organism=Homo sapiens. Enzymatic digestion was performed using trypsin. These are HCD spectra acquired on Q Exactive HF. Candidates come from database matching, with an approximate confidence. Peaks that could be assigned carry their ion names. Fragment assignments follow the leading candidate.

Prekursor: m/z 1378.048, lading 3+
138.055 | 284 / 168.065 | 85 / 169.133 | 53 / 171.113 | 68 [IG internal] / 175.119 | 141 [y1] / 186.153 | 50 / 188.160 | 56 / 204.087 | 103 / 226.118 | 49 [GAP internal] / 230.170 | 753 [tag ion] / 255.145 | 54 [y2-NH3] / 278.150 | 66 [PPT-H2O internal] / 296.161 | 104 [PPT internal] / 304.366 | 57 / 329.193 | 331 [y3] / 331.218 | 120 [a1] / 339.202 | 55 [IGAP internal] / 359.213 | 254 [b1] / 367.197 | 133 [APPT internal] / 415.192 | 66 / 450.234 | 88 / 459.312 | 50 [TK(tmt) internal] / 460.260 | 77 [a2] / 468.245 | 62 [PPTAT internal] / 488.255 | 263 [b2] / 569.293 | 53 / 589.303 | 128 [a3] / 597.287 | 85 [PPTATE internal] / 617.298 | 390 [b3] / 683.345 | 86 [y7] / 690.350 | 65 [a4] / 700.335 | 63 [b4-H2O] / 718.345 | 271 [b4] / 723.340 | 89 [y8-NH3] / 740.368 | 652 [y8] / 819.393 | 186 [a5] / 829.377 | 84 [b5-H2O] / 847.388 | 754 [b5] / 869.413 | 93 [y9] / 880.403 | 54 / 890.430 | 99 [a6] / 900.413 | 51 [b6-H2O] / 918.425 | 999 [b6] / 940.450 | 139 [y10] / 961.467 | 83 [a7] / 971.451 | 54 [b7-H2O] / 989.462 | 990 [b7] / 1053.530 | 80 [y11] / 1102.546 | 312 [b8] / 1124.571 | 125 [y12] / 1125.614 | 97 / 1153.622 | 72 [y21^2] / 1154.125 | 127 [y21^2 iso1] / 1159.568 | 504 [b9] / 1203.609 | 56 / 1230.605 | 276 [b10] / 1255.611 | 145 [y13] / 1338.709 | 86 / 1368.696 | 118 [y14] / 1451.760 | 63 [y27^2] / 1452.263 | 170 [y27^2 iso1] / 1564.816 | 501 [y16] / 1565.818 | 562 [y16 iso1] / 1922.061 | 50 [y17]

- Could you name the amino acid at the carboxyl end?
  Arginine, i.e. R.

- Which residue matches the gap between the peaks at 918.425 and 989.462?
  Spacing 71.037 -> alanine (A), residue mass 71.037.

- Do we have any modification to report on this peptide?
  Yes, the peptide carries a TMT 6/10/11-plex tag on the N-terminus and a TMT 6/10/11-plex tag on K21.

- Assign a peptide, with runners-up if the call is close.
  (tmt)-EEETEAAIGAPPTATEGPETK(tmt)PVLMALAEGPGAEGPR (very strong)

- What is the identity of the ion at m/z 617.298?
  The signal at m/z 617.298 is annotated b3: the first 3 residues (EEE), charge 1+.